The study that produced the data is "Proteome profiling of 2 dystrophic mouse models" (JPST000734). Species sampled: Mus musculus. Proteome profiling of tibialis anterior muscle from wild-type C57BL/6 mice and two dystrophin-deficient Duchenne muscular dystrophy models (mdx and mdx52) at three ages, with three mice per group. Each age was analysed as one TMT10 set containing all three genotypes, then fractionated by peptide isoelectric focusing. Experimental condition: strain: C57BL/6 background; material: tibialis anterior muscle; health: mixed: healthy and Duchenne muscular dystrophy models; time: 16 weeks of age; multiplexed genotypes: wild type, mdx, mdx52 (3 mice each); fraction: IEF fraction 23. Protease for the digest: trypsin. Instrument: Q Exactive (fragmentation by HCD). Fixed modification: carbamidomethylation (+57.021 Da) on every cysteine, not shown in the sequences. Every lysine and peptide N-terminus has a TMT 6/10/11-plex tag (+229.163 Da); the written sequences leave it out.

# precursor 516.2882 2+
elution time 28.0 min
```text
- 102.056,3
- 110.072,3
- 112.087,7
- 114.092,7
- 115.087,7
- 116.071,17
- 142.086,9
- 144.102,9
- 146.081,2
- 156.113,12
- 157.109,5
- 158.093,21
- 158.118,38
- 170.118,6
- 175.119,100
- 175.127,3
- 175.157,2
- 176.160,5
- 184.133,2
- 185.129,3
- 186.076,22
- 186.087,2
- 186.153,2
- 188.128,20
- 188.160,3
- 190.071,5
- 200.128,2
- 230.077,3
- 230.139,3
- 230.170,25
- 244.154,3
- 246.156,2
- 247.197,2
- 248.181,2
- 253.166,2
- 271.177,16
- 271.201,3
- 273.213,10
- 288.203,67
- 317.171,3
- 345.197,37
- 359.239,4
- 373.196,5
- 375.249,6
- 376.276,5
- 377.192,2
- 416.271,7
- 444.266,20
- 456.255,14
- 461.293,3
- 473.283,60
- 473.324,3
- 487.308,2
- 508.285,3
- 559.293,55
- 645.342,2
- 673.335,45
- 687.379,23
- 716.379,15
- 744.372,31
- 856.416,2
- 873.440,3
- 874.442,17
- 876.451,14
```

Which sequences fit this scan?
#1 DVDNALR: near certain, 99%

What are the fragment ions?
112.09: immonium R-NH3
157.11: y1-H2O+
158.09: y1-NH3+
175.12: y1+
185.13: int(AL)
186.09: int(NA)
230.08: int(DN)
230.17: cleaved tag
271.18: y2-NH3+
288.20: y2+
345.20: b1+
359.24: y3+
416.27: a2+
444.27: b2+
456.26: y4-NH3+
473.28: y4+
559.29: b3+
645.34: a4+
673.34: b4+
687.38: y6+
716.38: a5+
744.37: b5+